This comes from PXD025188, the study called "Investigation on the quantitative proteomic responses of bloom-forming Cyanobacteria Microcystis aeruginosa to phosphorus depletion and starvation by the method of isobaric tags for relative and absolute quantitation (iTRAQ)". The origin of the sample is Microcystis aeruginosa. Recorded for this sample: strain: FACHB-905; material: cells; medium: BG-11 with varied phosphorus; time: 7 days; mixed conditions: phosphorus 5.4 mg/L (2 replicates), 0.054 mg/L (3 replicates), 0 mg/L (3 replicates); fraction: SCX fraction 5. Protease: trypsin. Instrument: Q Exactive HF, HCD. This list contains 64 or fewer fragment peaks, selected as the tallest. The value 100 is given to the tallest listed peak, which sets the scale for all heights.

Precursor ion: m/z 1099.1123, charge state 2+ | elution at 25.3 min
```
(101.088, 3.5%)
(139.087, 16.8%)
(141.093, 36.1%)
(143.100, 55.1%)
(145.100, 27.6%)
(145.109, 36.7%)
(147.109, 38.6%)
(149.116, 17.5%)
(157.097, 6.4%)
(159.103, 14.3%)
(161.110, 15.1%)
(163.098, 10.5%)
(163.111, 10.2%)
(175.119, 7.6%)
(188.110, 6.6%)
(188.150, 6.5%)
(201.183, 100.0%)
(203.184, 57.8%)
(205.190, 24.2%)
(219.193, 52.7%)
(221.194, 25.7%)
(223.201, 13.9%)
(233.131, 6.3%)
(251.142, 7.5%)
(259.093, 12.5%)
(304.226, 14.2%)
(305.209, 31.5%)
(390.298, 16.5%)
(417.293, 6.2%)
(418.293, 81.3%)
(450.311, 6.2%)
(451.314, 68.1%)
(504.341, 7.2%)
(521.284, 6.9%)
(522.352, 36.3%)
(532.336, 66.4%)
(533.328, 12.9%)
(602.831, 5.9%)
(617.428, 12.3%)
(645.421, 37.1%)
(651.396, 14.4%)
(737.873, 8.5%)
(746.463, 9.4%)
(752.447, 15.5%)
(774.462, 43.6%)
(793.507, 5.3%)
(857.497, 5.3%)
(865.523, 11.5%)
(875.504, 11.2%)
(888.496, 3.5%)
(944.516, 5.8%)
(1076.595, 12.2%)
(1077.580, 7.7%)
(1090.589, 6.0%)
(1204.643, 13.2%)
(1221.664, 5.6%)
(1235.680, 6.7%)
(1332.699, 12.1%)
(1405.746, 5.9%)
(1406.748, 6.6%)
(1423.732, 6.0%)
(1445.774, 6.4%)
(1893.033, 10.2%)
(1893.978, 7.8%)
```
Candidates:
* [+304.2054]-LNLETSNQQLTEAK[+304.2054], 99%
Molecular formula: C80[13C]14H161N25[15N]2O32
Mass error: -5.0 ppm
Bonds covered: 13 of 13
From protein: ABC-transporter DevB family protein (MAE_21220, B0JFT9)
Location: 216-229
Order not fixed by the main ion series: none
Fragment annotation:
451.314 y1
522.352 y2
651.396 y3
752.447 y4
865.523 y5
1235.680 y8
418.293 b1
532.336 b2
645.421 b3
774.462 b4
875.504 b5
1076.595 b7
1204.643 b8
1332.699 b9
1445.774 b10
1405.746 y10-H2O
1406.748 y10-NH3
857.497 b5-H2O
944.516 b6-H2O
390.298 a1
504.341 a2
617.428 a3
746.463 a4
1090.589 prec-NH3++
305.209 cleaved tag